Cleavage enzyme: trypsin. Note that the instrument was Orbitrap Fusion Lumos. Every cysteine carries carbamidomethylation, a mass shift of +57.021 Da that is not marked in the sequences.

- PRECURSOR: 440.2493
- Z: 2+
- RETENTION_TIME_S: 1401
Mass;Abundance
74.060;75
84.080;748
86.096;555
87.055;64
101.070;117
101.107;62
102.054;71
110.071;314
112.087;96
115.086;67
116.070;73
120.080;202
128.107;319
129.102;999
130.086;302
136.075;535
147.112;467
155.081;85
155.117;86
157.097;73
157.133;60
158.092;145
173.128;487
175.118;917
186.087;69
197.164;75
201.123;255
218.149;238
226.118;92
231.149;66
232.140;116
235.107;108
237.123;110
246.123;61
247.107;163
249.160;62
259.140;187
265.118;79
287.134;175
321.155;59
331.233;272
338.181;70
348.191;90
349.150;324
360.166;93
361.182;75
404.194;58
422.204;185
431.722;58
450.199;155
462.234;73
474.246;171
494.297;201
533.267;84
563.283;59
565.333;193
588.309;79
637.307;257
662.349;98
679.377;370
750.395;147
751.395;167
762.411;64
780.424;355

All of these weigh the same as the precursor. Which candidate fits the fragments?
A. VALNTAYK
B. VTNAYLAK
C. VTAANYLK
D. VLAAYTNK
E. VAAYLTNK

Candidate B, VTNAYLAK.

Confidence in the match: 0.99
Peak annotations:
immonium T 74.060
immonium K-17 84.080
immonium L/I 86.096
immonium N 87.055
immonium K 101.107
y1-18 129.102
y1-17 130.086
immonium Y 136.075
y1 147.112
a2 173.128
b2 201.123
y2 218.149
int(TNA) 287.134
y3 331.233
int(AYL) 348.191
int(NAY) 349.150
int(TNAY) 450.199
int(NAYL) 462.234
y4 494.297
y5 565.333
b6 662.349
y6 679.377
y7-18 762.411
y7 780.424